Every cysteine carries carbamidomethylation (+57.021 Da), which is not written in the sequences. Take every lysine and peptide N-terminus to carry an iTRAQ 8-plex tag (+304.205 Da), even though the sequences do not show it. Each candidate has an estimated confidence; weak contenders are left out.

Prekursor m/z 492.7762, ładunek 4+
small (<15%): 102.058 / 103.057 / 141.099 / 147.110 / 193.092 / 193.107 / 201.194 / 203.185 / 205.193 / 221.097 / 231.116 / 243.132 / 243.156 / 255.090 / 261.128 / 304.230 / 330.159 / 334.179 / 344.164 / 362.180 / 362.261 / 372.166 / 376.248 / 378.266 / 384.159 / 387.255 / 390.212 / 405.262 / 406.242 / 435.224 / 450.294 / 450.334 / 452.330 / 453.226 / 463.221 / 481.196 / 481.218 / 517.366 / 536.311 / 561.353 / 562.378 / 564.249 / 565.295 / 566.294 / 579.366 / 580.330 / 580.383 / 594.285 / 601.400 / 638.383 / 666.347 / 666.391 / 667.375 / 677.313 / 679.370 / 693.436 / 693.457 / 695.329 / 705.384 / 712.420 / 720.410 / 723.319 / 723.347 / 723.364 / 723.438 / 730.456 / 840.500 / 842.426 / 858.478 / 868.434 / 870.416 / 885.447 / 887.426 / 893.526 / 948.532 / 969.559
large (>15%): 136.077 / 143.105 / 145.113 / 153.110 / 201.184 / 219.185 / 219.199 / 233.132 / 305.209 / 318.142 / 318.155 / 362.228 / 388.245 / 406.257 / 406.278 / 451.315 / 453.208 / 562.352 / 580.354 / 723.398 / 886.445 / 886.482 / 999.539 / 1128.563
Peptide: TPYGYLEFLEK, very high
Modifications: only the fixed ones
Theoretical neutral mass: 1967.0865 Da
Mass error: -5.5 ppm
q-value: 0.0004
Residues whose order the peaks leave open: P2-G4
Annotated peaks:
136.077 → Imm-Y
305.209 → intact tag
318.142 → int PYG
378.266 → a1
406.257 → b1
451.315 → y1
562.352 → y2-H2O
580.354 → y2
594.285 → int PYGYL
638.383 → a3
693.436 → y3
705.384 → b4-H2O
723.398 → b4
840.500 → y4
868.434 → b5-H2O
886.445 → b5
969.559 → y5
999.539 → b6
1128.563 → b7

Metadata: In terms of species, the sample is from Arachis hypogaea. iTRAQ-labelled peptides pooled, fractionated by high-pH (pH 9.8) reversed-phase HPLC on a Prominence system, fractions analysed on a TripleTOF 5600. Sample conditions: run type: fraction series; material: shell; extract: high-pH reversed-phase peptide fraction; itraq channels: mixed treatment conditions. Protease for the digest: trypsin. The instrument in this experiment was TripleTOF 5600.